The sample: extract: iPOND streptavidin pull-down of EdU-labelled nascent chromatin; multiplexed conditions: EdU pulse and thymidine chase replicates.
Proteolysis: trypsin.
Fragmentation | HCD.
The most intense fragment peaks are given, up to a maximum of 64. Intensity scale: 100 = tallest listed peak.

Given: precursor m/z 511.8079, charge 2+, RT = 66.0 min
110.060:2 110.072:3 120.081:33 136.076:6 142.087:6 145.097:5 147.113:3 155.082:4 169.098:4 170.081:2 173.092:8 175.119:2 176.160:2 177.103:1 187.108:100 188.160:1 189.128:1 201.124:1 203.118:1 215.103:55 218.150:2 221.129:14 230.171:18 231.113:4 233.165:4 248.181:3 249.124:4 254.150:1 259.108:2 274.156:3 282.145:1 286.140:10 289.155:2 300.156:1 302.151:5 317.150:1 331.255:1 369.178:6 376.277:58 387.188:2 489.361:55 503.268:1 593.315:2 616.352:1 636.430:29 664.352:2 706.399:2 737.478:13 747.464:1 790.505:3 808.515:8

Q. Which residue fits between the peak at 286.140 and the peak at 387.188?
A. The spacing comes out at 101.048. That corresponds to threonine (T), residue mass 101.048.

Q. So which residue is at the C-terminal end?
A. Lysine (K)

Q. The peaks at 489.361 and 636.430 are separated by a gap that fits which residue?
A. Observed 147.069, residue mass 147.068, matched to phenylalanine (F).

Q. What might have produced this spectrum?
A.
#1 DVATFLK(tmt) (98%)

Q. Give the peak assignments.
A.
| m/z | ion |
|---|---|
| 376.277 | y1 |
| 489.361 | y2 |
| 636.430 | y3 |
| 737.478 | y4 |
| 808.515 | y5 |
| 215.103 | b2 |
| 286.140 | b3 |
| 387.188 | b4 |
| 790.505 | y5-H2O |
| 369.178 | b4-H2O |
| 187.108 | a2 |
| 145.097 | int(AT-CO) |
| 155.082 | int(AT-H2O) |
| 173.092 | int(AT) |
| 221.129 | int(TF-CO) |
| 231.113 | int(TF-H2O) |
| 249.124 | int(TF) |
| 120.081 | imm. F |
| 230.171 | cleaved tag |

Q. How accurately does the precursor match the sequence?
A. The calculated m/z is 511.8078, so the error is +0.2 ppm.

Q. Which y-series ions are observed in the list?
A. y1, y2, y3, y4 and y5.